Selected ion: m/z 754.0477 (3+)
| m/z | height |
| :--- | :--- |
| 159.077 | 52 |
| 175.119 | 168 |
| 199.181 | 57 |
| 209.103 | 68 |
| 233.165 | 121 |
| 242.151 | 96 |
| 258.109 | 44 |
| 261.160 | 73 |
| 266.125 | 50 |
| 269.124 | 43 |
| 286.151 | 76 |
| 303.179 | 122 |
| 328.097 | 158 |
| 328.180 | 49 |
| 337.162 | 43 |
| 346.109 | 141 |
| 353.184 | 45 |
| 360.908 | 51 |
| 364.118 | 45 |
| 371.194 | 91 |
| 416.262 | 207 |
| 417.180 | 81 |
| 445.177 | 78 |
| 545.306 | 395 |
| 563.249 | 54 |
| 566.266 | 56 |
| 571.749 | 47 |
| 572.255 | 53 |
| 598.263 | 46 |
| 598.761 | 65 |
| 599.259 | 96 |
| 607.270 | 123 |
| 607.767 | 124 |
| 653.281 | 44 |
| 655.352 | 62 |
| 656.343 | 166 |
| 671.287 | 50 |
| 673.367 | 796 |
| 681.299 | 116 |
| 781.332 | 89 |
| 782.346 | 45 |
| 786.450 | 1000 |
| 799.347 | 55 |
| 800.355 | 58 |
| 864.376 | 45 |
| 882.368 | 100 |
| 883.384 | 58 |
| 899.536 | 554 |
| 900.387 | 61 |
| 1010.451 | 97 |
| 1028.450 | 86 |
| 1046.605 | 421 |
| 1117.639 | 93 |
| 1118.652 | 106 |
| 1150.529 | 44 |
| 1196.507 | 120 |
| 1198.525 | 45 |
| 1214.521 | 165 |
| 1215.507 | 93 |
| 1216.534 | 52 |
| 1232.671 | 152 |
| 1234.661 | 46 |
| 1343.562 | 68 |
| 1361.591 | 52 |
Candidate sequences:
  ESM(ox)VAHQTQN(deam)AFLLQEIQR (0.95)
Monoisotopic mass: 2259.0954 Da
Cleavages seen: 14 of 18
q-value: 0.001
Protein match: PH domain-containing protein DDB_G0275795 (DDB_G0275795, Q1ZXL0)
Protein's organism: Dictyostelium discoideum
Observed mass: 2259.121 Da
Stretches of unproven order: E1-M3, V4-H6
What each peak is: 175.119 -> y1, 209.103 -> internal-AH, 233.165 -> internal-FL-CO, 242.151 -> internal-LQ, 258.109 -> internal-QE, 261.160 -> internal-FL, 266.125 -> internal-HQ, 286.151 -> y2-NH3, 303.179 -> y2, 328.180 -> y5-H2O^2, 337.162 -> internal-AHQ, 346.109 -> b3-H2O, 353.184 -> internal-LQE-H2O, 364.118 -> b3, 371.194 -> internal-LQE, 416.262 -> y3, 445.177 -> b4-H2O, 545.306 -> y4, 563.249 -> b10-H2O^2, 598.761 -> b11-H2O^2, 599.259 -> b11-NH3^2, 607.767 -> b11^2, 653.281 -> b6-H2O, 655.352 -> y5-H2O, 656.343 -> y5-NH3, 671.287 -> b6, 673.367 -> y5, 681.299 -> b12^2, 781.332 -> b7-H2O, 786.450 -> y6, 799.347 -> b7, 882.368 -> b8-H2O, 899.536 -> y7, 900.387 -> b8, 1010.451 -> b9-H2O, 1028.450 -> b9, 1046.605 -> y8, 1117.639 -> y9, 1196.507 -> b11-H2O, 1214.521 -> b11, 1232.671 -> y10, 1343.562 -> b12-H2O, 1361.591 -> b12

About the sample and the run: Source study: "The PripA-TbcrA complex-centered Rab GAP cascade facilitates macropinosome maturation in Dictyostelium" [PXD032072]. organism=Dictyostelium discoideum. The sample was digested using trypsin. MS/MS on Q Exactive, fragmentation by HCD.